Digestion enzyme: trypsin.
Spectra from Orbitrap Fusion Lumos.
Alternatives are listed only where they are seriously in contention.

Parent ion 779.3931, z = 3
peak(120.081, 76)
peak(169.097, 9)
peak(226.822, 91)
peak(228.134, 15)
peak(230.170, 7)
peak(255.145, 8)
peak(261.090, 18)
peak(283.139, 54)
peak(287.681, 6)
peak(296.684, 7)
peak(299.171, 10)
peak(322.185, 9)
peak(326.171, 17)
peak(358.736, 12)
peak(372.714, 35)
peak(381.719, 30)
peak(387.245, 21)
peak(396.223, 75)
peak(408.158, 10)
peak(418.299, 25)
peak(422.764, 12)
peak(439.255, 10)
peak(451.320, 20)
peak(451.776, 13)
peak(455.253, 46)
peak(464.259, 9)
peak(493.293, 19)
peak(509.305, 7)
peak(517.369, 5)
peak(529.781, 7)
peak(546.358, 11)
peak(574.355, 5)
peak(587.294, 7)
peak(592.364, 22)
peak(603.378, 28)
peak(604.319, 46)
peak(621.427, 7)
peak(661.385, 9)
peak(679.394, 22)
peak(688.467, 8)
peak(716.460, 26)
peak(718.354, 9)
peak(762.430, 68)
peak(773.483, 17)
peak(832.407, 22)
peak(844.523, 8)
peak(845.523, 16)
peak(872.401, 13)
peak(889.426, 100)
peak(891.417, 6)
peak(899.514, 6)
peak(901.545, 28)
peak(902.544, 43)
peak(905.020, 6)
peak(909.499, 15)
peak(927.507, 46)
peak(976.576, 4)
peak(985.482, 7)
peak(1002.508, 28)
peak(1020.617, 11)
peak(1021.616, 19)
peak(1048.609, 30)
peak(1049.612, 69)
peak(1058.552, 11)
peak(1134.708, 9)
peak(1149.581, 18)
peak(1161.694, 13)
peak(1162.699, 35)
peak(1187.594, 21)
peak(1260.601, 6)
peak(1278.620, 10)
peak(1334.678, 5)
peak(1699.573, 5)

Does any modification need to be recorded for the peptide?
Yes, it has a TMTpro tag on the N-terminus.

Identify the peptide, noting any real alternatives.
(+304.21)-TSVSTFMEFIGNNPNAFR
Reliability: 0.99

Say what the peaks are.
322.185: y2, 604.319: y5, 718.354: y6, 832.407: y7, 889.426: y8, 1002.508: y9, 1149.581: y10, 1278.620: y11, 493.293: b2, 592.364: b3, 679.394: b4, 927.507: b6, 1058.552: b7, 1187.594: b8, 587.294: y5-NH3, 872.401: y8-NH3, 985.482: y9-NH3, 1260.601: y11-H2O, 574.355: b3-H2O, 661.385: b4-H2O, 762.430: b5-H2O, 909.499: b6-H2O, 899.514: a6, 283.139: int PNA, 408.158: int FME, 120.081: imm. F